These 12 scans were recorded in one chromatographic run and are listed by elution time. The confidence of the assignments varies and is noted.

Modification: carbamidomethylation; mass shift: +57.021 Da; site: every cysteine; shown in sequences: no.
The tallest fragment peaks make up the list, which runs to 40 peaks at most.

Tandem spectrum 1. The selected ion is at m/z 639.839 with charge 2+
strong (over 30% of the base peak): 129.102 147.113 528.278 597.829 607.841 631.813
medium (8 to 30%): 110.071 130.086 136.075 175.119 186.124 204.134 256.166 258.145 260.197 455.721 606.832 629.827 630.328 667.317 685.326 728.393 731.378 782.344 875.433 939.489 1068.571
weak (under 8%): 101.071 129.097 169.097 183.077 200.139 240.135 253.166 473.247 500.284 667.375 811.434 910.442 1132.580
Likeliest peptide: unidentified

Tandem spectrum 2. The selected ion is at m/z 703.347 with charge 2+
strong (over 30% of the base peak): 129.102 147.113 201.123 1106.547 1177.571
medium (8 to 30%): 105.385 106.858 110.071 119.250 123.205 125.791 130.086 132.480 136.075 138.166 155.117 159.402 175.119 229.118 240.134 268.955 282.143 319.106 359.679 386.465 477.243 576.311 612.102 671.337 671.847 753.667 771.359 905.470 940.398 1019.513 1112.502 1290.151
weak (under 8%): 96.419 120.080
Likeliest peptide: EVASNSELVQSSR (very likely, 95%)
PTMs: none
Molecular formula: C56H96N18O24
Calculated mass: 1404.6845 Da
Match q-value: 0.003
Organism: Homo sapiens
Ions assigned: y1 = 175.119, a2 = 201.123, b2 = 229.118, b3-H2O = 282.143, y4 = 477.243, y5 = 576.311, y8 = 905.470, y9 = 1019.513, y10 = 1106.547

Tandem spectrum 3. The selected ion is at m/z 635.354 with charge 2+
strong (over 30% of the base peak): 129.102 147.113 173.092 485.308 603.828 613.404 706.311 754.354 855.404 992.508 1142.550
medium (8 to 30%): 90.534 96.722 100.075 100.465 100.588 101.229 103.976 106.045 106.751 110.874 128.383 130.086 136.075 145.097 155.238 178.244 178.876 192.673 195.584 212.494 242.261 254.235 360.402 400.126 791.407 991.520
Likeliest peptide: no reliable match

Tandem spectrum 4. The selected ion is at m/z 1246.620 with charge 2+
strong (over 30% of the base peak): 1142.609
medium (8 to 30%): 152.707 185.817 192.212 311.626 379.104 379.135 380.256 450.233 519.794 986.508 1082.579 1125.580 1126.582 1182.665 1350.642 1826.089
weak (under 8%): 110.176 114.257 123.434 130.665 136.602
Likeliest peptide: unassigned

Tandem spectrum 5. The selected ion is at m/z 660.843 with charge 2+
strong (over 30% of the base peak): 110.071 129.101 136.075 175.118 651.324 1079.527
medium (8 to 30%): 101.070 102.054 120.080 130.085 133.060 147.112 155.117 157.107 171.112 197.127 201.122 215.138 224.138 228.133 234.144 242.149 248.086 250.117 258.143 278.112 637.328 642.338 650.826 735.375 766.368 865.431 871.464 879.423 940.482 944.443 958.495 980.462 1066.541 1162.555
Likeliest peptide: no confident match

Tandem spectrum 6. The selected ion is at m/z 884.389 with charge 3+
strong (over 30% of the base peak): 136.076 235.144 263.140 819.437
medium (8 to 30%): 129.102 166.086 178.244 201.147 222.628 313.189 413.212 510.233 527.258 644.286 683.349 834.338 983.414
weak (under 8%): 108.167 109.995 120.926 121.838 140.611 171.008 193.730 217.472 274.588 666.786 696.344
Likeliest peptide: no reliable match

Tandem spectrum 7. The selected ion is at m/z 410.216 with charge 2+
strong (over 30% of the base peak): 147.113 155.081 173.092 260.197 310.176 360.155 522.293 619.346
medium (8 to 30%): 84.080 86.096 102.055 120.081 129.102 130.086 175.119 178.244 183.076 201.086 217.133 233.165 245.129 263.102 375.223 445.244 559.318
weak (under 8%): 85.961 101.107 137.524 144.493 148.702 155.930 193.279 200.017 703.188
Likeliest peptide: EAPFDLK (very likely, 90%)
PTMs: none
Molecular formula: C38H58N8O12
Calculated mass: 818.4174 Da
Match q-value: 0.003
Ions assigned: K-NH3 immonium = 84.080, L/I immonium = 86.096, K immonium = 101.107, a1 = 102.055, F immonium = 120.081, y1-H2O = 129.102, y1-NH3 = 130.086, y1 = 147.113, a2 = 173.092, b2-H2O = 183.076, b2 = 201.086, int(PF-CO) = 217.133, int(PF) = 245.129, y2 = 260.197, int(FD) = 263.102, y5++ = 310.176, int(PFD) = 360.155, y3 = 375.223, y4 = 522.293, y5 = 619.346

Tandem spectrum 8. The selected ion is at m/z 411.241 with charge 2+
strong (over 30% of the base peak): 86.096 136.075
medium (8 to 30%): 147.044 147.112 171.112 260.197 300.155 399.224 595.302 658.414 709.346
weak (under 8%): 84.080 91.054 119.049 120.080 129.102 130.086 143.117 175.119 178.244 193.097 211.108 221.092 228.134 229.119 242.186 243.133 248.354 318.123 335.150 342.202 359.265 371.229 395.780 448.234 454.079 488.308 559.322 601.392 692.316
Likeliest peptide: YGLEVIK (near certain, 98%)
PTMs: none
Molecular formula: C39H64N8O11
Calculated mass: 820.4695 Da
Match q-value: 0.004
Ions assigned: K-NH3 immonium = 84.080, L/I immonium = 86.096, y1-H2O = 129.102, y1-NH3 = 130.086, Y immonium = 136.075, int(GL-CO) = 143.117, y1 = 147.112, int(GL) = 171.112, a2 = 193.097, int(EV-H2O) = 211.108, b2 = 221.092, int(EV) = 229.119, y2-H2O = 242.186, int(LE) = 243.133, y2 = 260.197, int(GLE) = 300.155, int(LEV) = 342.202, y3 = 359.265, int(GLEV) = 399.224, y4 = 488.308, y5 = 601.392, y6 = 658.414

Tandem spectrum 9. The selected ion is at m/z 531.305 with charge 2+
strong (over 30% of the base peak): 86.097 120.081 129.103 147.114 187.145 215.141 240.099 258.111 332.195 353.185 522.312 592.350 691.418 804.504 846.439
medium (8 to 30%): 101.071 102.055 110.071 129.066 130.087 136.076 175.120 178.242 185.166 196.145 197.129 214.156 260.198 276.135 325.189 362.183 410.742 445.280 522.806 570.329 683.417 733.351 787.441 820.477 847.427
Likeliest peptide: none found

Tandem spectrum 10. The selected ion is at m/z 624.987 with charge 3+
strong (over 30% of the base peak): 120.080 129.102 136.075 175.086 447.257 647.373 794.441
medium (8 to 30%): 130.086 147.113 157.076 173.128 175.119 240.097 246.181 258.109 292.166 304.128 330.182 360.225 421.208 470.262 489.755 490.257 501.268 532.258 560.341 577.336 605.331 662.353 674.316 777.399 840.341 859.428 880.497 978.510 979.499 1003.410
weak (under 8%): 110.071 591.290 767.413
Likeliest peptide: unassigned

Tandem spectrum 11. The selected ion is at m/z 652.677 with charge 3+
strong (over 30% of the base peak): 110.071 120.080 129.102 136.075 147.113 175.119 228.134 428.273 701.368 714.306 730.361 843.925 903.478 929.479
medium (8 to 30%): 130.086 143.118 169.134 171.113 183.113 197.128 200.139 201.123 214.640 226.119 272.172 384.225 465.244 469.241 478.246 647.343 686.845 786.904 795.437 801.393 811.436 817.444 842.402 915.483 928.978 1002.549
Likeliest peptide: no confident match

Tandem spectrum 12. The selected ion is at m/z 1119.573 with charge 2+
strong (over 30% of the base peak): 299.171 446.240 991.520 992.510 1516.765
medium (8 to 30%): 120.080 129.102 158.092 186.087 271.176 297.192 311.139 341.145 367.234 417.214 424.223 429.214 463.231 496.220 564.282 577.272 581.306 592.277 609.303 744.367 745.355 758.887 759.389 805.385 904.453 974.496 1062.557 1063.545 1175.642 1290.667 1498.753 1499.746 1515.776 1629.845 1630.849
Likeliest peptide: FYNALIISKLCSKYTCEK (toss-up, 60%)
Ions assigned: F immonium = 120.080, y1-H2O = 129.102, b2 = 311.139, b4 = 496.220, b5-NH3 = 592.277, b5 = 609.303, y12++ = 758.887, y12++ isotope = 759.389, y12-H2O = 1498.753, y12-NH3 = 1499.746, y12 = 1516.765, y13 = 1629.845, y13 isotope = 1630.849
Probably mixed in: NALFYLPENLAPAKDNFATK/2 at m/z 1119.08, with b2 = 186.087, b3 = 299.171, b4 = 446.240, y9 = 991.520, y10 = 1062.557, y11 = 1175.642

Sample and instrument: The sample was taken from Prevotella intermedia ATCC 25611 = DSM 20706. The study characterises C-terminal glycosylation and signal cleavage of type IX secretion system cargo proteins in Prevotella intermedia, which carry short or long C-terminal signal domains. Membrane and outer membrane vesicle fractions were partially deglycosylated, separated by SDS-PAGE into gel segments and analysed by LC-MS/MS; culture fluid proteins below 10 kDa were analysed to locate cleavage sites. The protease used was trypsin. Instrument | Orbitrap Fusion Lumos.